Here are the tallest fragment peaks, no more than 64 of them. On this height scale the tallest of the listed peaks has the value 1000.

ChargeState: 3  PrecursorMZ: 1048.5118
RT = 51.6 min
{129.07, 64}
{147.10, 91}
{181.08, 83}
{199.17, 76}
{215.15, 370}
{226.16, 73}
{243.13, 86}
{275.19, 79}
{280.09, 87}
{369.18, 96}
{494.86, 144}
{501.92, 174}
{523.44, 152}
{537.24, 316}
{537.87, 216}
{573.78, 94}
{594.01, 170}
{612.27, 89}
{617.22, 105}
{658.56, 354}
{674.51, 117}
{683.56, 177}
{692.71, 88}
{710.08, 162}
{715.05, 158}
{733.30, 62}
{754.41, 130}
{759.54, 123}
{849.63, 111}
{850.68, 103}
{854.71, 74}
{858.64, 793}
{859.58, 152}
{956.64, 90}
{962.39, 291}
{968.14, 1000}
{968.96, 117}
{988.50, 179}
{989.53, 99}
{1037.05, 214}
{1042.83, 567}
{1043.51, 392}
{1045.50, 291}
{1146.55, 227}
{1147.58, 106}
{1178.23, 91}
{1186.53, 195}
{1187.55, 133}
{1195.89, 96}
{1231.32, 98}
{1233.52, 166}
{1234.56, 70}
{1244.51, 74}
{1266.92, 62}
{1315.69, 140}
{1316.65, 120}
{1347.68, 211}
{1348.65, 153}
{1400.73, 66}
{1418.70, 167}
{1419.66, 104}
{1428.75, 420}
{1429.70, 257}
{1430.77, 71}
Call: EIPQAERYQEALPTVANSTGPHAASCFGAK (confidence 99%)
PTMs: none | Theoretical neutral mass: 3142.5142 Da | Share of listed intensity explained: 68% | Neutral mass: 3142.514 Da
Annotation: 147.10 [y1], 215.15 [a2], 226.16 [b2-NH3], 243.13 [b2], 275.19 [y3], 523.44 [y11^2], 573.78 [y12^2], 612.27 [y6], 617.22 [y13^2], 658.56 [b11^2], 674.51 [y14^2], 710.08 [y15^2], 715.05 [b12^2], 754.41 [y8], 759.54 [y16^2], 849.63 [y18-H2O^2], 854.71 [b15-H2O^2], 858.64 [y18^2], 968.14 [y28^3], 988.50 [y10], 989.53 [y10 M+1], 1042.83 [p-H2O^3], 1045.50 [y11], 1146.55 [y12], 1147.58 [y12 M+1], 1195.89 [b22^2], 1231.32 [b23^2], 1233.52 [y13], 1234.56 [y13 M+1], 1244.51 [b10], 1266.92 [b24^2], 1315.69 [b11], 1316.65 [b11 M+1], 1347.68 [y14], 1348.65 [y14 M+1], 1418.70 [y15], 1419.66 [y15 M+1], 1428.75 [b12], 1429.70 [b12 M+1]

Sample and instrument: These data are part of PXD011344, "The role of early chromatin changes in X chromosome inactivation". The sample was sourced from Mus musculus. Conditions of this sample: strain: TX1072 female embryonic stem cell line or derived clone; material: embryonic stem cell nuclear extract; extract: anti-FLAG immunoprecipitation, on-bead digest. The enzyme used for digestion was trypsin. Tandem mass spectra were obtained on Orbitrap Fusion by means of HCD fragmentation. Fragment m/z values are accurate only to about 0.5.